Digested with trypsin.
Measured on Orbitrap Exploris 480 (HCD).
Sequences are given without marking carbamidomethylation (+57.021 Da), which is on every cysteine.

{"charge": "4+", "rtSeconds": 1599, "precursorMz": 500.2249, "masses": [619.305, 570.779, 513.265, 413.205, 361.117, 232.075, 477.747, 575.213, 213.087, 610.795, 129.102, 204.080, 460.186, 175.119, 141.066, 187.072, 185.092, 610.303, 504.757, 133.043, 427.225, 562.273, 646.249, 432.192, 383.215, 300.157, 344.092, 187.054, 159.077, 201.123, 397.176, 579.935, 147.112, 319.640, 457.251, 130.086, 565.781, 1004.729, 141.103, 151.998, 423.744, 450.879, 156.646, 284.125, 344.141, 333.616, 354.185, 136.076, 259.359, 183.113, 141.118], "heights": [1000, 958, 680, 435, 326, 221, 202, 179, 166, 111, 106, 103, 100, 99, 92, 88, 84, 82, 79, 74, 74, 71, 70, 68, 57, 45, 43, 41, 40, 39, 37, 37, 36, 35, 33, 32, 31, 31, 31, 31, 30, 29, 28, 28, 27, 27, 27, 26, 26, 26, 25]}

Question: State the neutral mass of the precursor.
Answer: Using (m/z − 1.00728) × 4, the mass is 1996.870 Da.

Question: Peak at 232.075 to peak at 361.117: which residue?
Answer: The spacing comes out at 129.042. That corresponds to glutamate (E), residue mass 129.043.

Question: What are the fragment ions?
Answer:
y1: 175.119
y3: 383.215
y7++: 427.225
y8++: 477.747
y9++: 513.265
y10++: 570.779
y11++: 619.305
y11+++: 413.205
b2: 232.075
b3: 361.117
b4: 460.186
b5: 575.213
b6: 646.249
y9-NH3++: 504.757
y11-H2O++: 610.303
y11-NH3++: 610.795
a1: 133.043
a2: 204.080
a4: 432.192
internal TG-H2O: 141.066
internal TG: 159.077
internal DP-CO: 185.092
internal DA: 187.072
internal DP: 213.087
internal ADP: 284.125
internal AEV: 300.157

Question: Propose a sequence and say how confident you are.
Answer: CAEVDADPDATGQERHAR (confidence 0.99)

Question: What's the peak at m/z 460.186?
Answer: The annotation at m/z 460.186 is b4, which stands for the first 4 residues (CAEV), charge 1+.

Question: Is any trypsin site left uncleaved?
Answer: 1: after R15.

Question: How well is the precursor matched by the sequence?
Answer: m/z calculated: 500.2237. Resulting error: +2.4 ppm.